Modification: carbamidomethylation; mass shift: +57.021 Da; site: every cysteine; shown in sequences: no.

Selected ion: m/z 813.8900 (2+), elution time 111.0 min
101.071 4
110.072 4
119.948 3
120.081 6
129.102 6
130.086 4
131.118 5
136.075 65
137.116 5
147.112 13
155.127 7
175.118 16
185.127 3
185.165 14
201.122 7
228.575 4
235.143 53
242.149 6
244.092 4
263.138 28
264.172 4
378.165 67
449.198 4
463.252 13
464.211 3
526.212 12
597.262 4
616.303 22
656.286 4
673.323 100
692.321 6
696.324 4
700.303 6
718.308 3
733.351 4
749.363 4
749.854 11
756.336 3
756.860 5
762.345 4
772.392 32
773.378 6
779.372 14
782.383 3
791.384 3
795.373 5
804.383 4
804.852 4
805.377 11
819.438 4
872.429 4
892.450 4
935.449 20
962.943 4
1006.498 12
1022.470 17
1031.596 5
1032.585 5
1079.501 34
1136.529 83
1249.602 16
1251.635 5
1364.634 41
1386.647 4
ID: YVDLGGSYVGPTQN(deam)R
Reliability: moderate, 75%
Could also be: YVDLGGSYVGPTQ(deam)NR [very weak, 20%]
The site of the modification is ambiguous.
Source protein: Amine oxidase [flavin-containing] B (MAOB, P27338) | Position in protein: 53-67 | Organism: Homo sapiens
Assignments (top candidate):
| m/z | ion |
|---|---|
| 101.071 | imm. Q |
| 136.075 | imm. Y |
| 175.118 | y1 |
| 235.143 | a2 |
| 244.092 | internal QN(deam) |
| 263.138 | b2 |
| 378.165 | b3 |
| 616.303 | y5 |
| 673.323 | y6 |
| 692.321 | b7 |
| 772.392 | y7 |
| 805.377 | parent-17^2 |
| 935.449 | y8 |
| 1079.501 | y10 |
| 1136.529 | y11 |
| 1249.602 | y12 |
| 1364.634 | y13 |

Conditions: This sample is of Homo sapiens origin. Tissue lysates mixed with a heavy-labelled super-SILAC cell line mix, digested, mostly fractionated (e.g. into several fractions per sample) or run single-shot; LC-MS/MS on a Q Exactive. Proteins were proteolysed with trypsin. Fragmentation was carried out by HCD.